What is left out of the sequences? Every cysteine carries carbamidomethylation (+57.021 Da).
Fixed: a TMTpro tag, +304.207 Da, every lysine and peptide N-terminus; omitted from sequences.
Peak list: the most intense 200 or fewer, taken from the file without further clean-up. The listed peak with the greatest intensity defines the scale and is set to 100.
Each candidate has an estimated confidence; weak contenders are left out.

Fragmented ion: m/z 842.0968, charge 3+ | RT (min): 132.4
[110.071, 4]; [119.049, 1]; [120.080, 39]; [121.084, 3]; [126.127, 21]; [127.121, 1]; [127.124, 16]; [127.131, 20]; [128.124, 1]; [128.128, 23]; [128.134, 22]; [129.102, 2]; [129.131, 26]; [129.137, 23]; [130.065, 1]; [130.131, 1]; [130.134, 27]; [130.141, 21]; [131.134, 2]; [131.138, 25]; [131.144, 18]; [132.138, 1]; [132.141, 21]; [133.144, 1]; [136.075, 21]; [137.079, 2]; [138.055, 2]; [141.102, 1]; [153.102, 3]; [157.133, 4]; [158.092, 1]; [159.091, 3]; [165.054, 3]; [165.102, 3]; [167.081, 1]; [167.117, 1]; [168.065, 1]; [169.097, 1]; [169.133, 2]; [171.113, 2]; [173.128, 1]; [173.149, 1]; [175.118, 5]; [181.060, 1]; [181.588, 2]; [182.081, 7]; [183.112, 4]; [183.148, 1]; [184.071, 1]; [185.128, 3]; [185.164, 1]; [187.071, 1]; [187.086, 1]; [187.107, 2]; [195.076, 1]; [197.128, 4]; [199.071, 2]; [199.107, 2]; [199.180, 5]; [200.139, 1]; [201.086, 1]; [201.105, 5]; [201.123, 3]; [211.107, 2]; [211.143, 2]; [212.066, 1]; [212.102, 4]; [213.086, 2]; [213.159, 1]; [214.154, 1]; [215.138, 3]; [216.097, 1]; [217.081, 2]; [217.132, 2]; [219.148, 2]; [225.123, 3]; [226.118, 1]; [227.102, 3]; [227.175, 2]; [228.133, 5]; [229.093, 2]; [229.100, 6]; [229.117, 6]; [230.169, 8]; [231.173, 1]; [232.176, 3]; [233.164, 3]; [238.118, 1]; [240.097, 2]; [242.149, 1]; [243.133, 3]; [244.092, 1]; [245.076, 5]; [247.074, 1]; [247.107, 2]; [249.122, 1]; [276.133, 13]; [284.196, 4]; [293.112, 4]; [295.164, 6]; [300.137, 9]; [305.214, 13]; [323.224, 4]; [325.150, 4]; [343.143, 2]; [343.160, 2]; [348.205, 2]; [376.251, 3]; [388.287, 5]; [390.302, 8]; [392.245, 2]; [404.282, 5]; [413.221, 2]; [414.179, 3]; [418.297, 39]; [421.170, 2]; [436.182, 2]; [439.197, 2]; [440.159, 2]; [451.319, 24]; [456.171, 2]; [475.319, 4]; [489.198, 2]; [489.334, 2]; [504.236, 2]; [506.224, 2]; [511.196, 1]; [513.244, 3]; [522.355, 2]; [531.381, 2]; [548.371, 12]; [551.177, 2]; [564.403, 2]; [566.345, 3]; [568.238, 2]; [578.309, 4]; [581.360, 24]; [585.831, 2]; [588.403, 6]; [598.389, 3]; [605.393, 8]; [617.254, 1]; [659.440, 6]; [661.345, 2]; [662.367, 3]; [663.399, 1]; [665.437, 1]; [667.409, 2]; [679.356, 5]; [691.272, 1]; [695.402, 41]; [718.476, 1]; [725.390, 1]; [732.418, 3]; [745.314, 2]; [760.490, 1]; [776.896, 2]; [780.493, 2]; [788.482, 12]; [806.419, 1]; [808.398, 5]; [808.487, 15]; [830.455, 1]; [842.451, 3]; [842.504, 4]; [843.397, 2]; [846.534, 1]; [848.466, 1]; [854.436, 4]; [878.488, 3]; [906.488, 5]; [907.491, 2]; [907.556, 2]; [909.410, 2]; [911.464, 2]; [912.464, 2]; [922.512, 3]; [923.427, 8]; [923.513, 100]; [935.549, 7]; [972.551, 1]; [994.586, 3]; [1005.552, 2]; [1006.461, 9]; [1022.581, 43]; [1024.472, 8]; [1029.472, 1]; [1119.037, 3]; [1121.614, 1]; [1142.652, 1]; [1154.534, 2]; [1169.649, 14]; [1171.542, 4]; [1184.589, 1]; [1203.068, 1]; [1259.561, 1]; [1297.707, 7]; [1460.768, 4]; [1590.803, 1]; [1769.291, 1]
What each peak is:
b5: 923.51
b6: 1022.58
b3: 695.40
b1: 418.30
immonium F: 120.08
reporter ion: 130.13
reporter ion: 129.13
reporter ion: 131.14
b2: 581.36
reporter ion: 129.14
reporter ion: 128.13
reporter ion: 128.13
reporter ion: 126.13
reporter ion: 132.14
immonium Y: 136.08
reporter ion: 130.14
reporter ion: 127.13
reporter ion: 131.14
reporter ion: 127.12
b4: 808.49
b7: 1169.65
FQ internal: 276.13
tag ion: 305.21
PMA internal: 300.14
a1: 390.30
b8: 1297.71
y1: 182.08
y2: 295.16
PM internal: 229.10
LD internal: 229.12
NL internal: 228.13
PM-CO internal: 201.11
b5-NH3: 906.49
AL-CO internal: 157.13
b9: 1460.77
YE internal: 293.11
NP internal: 212.10
EL-CO internal: 215.14
a6: 994.59
AL internal: 185.13
EL-H2O internal: 225.12
EL internal: 243.13
LD-CO internal: 201.12
immonium F isotope: 121.08
NPMA internal: 414.18
NLD internal: 343.16
QYE internal: 421.17
a4: 780.49
PMAL internal: 413.22
b6-NH3: 1005.55
FQY internal: 439.20
YNLD internal: 506.22
FQYE internal: 568.24
NN internal: 229.09
b5-NH3 isotope: 907.49
NPM internal: 343.14
a3: 667.41
immonium Y isotope: 137.08
reporter ion: 131.13
reporter ion: 130.13
reporter ion: 128.12
reporter ion: 132.14
NL-CO internal: 200.14
reporter ion: 133.14
reporter ion: 127.12
Peptide matches:
* LYNLDVFQYELNNPMALY, 99%
PTMs: only the fixed ones
Calculated mass: 2523.2680 Da
Error: +0.2 ppm
Intensity explained: 67%
Bond coverage: 11 of 17
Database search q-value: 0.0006
Taxon: Mus musculus
Measured neutral mass: 2523.269 Da
Peptide ends: one end was not made by the enzyme

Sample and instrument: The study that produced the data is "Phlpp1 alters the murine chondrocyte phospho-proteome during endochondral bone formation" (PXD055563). Sample species: Mus musculus. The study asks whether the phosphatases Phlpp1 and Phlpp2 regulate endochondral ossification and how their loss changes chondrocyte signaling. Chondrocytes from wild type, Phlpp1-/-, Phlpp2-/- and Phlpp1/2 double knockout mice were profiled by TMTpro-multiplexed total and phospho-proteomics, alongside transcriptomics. Recorded for this sample: material: chondrocytes; extract: total protein (unenriched); fraction: 12. The digest was prepared with trypsin. Data were collected on Orbitrap Fusion Lumos.